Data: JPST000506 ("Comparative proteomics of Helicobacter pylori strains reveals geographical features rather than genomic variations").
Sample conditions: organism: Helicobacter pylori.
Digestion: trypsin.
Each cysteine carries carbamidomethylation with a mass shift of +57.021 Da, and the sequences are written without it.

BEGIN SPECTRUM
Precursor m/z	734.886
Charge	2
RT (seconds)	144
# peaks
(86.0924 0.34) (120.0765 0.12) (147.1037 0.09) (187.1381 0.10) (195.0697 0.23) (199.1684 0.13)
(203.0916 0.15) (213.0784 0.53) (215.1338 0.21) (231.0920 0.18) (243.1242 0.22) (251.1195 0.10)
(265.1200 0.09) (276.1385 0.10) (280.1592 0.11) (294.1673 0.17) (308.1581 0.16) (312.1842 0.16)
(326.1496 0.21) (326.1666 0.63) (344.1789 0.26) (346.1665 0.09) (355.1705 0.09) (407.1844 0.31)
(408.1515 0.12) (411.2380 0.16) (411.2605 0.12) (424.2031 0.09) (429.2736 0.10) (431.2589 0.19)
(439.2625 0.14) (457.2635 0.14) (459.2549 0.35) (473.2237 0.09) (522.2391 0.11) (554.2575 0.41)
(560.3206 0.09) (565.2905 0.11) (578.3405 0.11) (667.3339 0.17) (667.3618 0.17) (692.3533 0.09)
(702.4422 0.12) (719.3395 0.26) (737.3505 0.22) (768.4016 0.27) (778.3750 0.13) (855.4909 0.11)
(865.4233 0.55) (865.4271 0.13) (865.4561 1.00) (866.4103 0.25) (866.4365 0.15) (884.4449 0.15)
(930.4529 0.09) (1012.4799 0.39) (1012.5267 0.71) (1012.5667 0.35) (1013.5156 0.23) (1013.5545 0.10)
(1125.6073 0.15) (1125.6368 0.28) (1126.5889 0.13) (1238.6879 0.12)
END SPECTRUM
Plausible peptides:
* ETLIFPTLFMEK: about even
* ETLIFPTIFMEK: about even
Explained peaks under the best match: 865.4561 y7; 1012.5267 y8; 326.1666 b3-H2O; 554.2575 y4; 768.4016 y6; 344.1789 b3; 1125.6073 y9; 439.2625 b4-H2O; 457.2635 b4; 1238.6879 y10; 429.2736 a4